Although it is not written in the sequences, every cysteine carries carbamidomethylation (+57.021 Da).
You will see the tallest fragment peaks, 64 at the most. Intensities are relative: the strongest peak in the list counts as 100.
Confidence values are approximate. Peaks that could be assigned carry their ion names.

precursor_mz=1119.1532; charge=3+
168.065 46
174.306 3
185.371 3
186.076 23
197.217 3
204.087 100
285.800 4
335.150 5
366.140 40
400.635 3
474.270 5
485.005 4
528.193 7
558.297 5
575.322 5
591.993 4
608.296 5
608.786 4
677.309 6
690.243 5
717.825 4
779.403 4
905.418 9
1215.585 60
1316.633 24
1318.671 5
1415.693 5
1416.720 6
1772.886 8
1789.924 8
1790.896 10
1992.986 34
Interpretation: unassigned
Neutral mass: 3354.438 Da

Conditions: Species of origin: Homo sapiens. Conditions of this sample: material: retinal pigment epithelium, organelle-enriched fraction; clinical group: early AMD (Minnesota Grading System stage 2). The sample was digested using trypsin. For these measurements the instrument was Orbitrap Fusion Lumos.